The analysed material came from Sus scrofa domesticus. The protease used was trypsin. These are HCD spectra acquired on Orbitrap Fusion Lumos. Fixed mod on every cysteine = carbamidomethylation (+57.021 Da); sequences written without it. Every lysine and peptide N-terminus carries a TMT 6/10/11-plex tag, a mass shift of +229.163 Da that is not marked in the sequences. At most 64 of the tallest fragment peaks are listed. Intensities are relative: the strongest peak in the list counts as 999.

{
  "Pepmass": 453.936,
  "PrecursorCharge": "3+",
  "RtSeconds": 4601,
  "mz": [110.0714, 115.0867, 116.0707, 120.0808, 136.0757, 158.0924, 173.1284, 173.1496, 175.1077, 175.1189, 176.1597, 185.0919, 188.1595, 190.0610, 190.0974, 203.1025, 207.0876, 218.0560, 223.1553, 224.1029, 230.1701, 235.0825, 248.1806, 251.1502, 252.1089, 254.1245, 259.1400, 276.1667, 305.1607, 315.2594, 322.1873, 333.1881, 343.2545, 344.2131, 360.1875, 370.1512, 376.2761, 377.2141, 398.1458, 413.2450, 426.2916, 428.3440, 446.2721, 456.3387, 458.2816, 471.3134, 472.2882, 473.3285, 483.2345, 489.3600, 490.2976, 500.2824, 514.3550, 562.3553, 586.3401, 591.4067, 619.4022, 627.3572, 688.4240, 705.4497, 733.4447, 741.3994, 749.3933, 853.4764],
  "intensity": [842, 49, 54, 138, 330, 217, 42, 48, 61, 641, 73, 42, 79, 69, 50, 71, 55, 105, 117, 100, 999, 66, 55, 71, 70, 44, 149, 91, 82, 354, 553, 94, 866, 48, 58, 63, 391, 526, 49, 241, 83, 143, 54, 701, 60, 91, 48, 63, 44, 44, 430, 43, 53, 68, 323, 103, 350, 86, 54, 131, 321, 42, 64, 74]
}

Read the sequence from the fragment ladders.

The precursor has m/z 453.936 and charge 3+, which gives a neutral mass of 1358.786 Da.

With water plus a proton (19.018) as the starting point, the y ladder from the C-terminus reads:
y1 175.1189: +156.1011 = R
y2 276.1667: +101.0478 = T
y3 377.2141: +101.0474 = T
y4 490.2976: +113.0835 = L/I
y5 627.3572: +137.0596 = H
y6 741.3994: +114.0422 = N
Gap from the last y ion to MH+: 618.39 = residues left unassigned

The b-ion series, read from the N-terminus, with a start of 1.007 (one proton):
b1 343.2545: +342.2472 = L/I with the terminal +229.16
b2 456.3387: +113.0842 = L/I
b3 619.4022: +163.0635 = Y
b4 733.4447: +114.0425 = N

The matched peptide is LIYNHITTR, calculated mass 1358.787 Da. The masses do not tell L from I, so that choice is not read from the ladders.

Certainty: secure, 99%
Labelled peaks: 110.0714 immonium H; 136.0757 immonium Y; 158.0924 y1-17; 175.1077 int. TT-28; 175.1189 y1; 185.0919 int. TT-18; 203.1025 int. TT; 223.1553 int. HI-28; 230.1701 cleaved tag; 251.1502 int. HI; 252.1089 int. NH; 259.1400 y2-17; 276.1667 y2; 315.2594 a1; 343.2545 b1; 360.1875 y3-17; 377.2141 y3; 428.3440 a2; 456.3387 b2; 472.2882 y4-18; 490.2976 y4; 591.4067 a3; 619.4022 b3; 627.3572 y5; 705.4497 a4; 733.4447 b4; 741.3994 y6; 853.4764 b5-17